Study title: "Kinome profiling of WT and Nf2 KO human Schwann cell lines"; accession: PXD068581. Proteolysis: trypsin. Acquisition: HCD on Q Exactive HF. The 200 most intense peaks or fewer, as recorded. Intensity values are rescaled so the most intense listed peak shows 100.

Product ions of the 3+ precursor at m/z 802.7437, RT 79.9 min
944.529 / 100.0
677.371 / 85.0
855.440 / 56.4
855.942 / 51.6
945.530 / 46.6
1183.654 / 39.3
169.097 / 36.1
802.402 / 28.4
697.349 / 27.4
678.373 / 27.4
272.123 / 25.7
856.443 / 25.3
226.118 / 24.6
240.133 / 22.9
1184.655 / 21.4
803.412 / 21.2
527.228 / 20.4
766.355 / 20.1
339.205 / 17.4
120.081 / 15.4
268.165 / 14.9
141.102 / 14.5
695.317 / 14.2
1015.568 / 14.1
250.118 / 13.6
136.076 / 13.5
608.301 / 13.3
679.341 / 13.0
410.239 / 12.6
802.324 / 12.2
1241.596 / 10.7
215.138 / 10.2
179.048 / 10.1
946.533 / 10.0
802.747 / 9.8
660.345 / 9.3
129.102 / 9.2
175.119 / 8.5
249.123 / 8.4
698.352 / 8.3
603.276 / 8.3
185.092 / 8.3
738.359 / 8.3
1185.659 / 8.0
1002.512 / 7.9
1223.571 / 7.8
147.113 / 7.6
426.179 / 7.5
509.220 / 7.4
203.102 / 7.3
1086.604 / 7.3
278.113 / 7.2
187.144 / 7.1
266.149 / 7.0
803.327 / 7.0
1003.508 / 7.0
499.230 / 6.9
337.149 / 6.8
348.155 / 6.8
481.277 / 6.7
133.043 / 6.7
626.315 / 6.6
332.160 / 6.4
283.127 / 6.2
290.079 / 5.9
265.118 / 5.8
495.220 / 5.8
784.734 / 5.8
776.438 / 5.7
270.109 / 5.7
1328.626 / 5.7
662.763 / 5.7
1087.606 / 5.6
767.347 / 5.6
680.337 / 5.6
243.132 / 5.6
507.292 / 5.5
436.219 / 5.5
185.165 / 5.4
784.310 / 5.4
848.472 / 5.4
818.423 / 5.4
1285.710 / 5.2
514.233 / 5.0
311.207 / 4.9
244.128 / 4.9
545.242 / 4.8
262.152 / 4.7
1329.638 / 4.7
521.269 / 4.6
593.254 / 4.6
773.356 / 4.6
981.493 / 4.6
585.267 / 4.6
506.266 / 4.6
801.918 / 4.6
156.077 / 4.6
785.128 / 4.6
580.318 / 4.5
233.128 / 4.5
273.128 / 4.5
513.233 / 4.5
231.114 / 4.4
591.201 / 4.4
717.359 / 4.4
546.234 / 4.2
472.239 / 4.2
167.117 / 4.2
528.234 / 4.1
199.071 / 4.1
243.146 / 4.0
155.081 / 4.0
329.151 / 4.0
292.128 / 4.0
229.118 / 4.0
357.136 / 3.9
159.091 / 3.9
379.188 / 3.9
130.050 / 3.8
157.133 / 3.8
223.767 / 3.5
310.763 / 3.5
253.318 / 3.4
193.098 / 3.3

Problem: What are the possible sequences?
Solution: ASEPQLAPPAC[Carbamidomethyl]TPAAPAVPGPPGPR
Probability: 0.99
Other possibilities: nothing close

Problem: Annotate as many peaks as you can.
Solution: 175.119 -> y1 +R, 262.152 -> y5^2+, 580.318 -> y6 +G, 677.371 -> y7 +P, 776.438 -> y8 +V, 944.529 -> y10 +PA, 1015.568 -> y11 +A, 1086.604 -> y12 +A, 1183.654 -> y13 +P, 855.440 -> y18^2+, 513.233 -> b5, 626.315 -> b6 +L, 697.349 -> b7 +A, 1223.571 -> b12, 506.266 -> y5-NH3, 660.345 -> y7-NH3, 270.109 -> b3-H2O, 495.220 -> b5-H2O, 608.301 -> b6-H2O, 679.341 -> b7-H2O, 802.747 -> precursor^3+, 141.102 -> int AP-CO, 155.081 -> int PG, 169.097 -> int AP, 226.118 -> int PQ, 240.133 -> int PAA, 266.149 -> int APP, 268.165 -> int PAV, 339.205 -> int PQL, 410.239 -> int PQLA, 426.179 -> int PPAC[Carbamidomethyl], 507.292 -> int PQLAP, 527.228 -> int PPAC[Carbamidomethyl]T, 133.043 -> imm C(cam), 528.234 -> int PPAC[Carbamidomethyl]T isotope, 678.373 -> y7 isotope, 698.352 -> b7 isotope, 855.942 -> y18^2+ isotope, 856.443 -> y18^2+ 2nd isotope, 945.530 -> y10 isotope, 946.533 -> y10 2nd isotope, 1087.606 -> y12 isotope, 1184.655 -> y13 isotope, 1185.659 -> y13 2nd isotope

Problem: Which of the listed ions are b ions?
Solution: b5, b6, b7 and b12.

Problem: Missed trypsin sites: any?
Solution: No site was missed.

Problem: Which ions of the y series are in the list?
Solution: y1, y5, y6, y7, y8, y10, y11, y12, y13 and y18.